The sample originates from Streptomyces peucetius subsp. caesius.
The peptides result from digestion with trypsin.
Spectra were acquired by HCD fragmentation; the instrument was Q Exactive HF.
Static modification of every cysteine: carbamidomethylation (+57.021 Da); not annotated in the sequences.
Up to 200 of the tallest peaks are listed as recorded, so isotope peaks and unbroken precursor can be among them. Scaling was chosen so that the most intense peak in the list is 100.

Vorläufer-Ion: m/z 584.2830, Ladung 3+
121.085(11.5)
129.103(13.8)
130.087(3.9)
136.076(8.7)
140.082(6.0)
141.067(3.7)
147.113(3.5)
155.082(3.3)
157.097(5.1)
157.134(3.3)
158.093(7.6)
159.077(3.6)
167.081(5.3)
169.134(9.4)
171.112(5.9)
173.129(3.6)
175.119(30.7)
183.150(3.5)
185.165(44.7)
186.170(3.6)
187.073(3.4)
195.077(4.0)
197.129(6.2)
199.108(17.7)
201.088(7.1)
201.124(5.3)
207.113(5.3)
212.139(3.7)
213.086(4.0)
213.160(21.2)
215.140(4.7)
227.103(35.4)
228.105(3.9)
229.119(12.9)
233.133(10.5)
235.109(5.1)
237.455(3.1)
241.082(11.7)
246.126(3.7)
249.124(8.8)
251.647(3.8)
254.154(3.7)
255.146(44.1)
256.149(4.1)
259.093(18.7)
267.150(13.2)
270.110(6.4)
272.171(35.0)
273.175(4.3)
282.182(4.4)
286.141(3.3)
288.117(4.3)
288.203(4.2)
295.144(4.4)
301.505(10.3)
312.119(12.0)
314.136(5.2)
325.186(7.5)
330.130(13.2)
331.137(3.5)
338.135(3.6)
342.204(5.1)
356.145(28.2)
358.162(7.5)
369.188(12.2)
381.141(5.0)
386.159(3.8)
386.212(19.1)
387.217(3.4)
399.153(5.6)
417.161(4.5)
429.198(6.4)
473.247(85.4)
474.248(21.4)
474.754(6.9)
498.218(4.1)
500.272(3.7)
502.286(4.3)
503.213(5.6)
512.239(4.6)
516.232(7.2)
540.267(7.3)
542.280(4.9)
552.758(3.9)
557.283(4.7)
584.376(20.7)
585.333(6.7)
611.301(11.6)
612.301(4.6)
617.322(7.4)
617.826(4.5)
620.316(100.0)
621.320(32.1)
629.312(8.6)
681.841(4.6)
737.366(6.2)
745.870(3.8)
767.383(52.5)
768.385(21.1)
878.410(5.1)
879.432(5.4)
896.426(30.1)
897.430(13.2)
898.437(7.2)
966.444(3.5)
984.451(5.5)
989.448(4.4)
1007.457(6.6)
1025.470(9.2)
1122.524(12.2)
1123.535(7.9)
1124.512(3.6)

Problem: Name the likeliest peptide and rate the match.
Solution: IVEEASPEEFFSNPR
Reliability: 0.99

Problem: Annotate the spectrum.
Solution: 141.07 = int. AS-H2O, 158.09 = y1-NH3, 159.08 = int. AS, 175.12 = y1, 185.17 = a2, 186.17 = a2 13C, 199.11 = int. PE-CO, 201.09 = int. EA, 201.12 = int. VE-CO, 207.11 = int. FS-CO, 213.16 = b2, 227.10 = int. PE, 228.11 = int. PE 13C, 229.12 = int. VE, 235.11 = int. FS, 241.08 = int. EE-H2O, 255.15 = y2-NH3, 256.15 = y2-NH3 13C, 259.09 = int. EE, 267.15 = int. FF-CO, 270.11 = int. EAS-H2O, 272.17 = y2, 273.18 = y2 13C, 288.12 = int. EAS, 295.14 = int. FF, 312.12 = int. EEA-H2O, 314.14 = int. SPE, 330.13 = int. EEA, 338.14 = int. PEE-H2O, 342.20 = b3, 356.15 = int. PEE, 358.16 = int. VEE, 369.19 = y3-NH3, 386.21 = y3, 387.22 = y3 13C, 417.16 = int. EEAS, 429.20 = int. VEEA, 473.25 = y4, 474.25 = y4 13C, 503.21 = int. PEEF, 542.28 = b5, 552.76 = y9-H2O++, 611.30 = b6-H2O, 612.30 = b6-H2O 13C, 620.32 = y5, 621.32 = y5 13C, 629.31 = b6, 767.38 = y6, 768.39 = y6 13C, 878.41 = y7-H2O, 896.43 = y7, 897.43 = y7 13C, 898.44 = y7 13C2, 966.44 = b9-H2O, 984.45 = b9, 1007.46 = y8-H2O, 1025.47 = y8, 1122.52 = y9, 1123.54 = y9 13C